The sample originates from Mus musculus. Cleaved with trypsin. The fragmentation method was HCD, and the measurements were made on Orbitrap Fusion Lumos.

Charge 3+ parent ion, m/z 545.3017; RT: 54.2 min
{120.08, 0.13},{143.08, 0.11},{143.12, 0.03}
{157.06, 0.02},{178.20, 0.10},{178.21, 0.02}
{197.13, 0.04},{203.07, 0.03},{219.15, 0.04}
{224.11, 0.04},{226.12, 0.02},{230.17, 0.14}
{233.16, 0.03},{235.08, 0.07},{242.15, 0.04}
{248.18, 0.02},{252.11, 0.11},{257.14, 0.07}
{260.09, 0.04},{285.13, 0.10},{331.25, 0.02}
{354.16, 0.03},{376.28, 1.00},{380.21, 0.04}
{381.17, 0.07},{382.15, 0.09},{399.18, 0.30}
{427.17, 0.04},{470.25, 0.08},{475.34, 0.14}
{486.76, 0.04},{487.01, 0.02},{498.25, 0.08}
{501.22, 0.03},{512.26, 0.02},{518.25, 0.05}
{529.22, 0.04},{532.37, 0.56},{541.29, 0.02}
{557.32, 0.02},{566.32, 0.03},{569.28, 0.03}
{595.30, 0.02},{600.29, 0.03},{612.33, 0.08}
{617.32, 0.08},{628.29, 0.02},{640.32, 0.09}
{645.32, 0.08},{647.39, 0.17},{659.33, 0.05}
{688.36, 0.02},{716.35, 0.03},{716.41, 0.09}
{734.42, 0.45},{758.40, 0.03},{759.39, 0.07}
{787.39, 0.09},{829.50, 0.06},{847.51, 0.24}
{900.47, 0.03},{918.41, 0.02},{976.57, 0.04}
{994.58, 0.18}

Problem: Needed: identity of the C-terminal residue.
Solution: Lysine (K)

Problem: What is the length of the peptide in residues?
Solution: Length: 13 residues.

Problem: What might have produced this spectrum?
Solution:
#1 AAVFNHFISDGVK(tmt) (secure, 99%)

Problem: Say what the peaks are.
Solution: {"120.08": "imm. F", "143.08": "b2", "203.07": "internal-SD", "224.11": "internal-NH-CO", "230.17": "intact tag", "242.15": "b3", "252.11": "internal-NH", "257.14": "internal-HF-CO", "260.09": "internal-SDG", "285.13": "internal-HF", "376.28": "y1", "399.18": "internal-FNH", "475.34": "y2", "498.25": "internal-VFNH", "512.26": "internal-NHFI", "532.37": "y3", "557.32": "y8-H2O 2+", "566.32": "y8 2+", "612.33": "a6", "640.32": "b6", "647.39": "y4", "688.36": "y10-NH3 2+", "716.41": "y5-H2O", "734.42": "y5", "759.39": "a7", "787.39": "b7", "829.50": "y6-H2O", "847.51": "y6", "900.47": "b8", "976.57": "y7-H2O", "994.58": "y7"}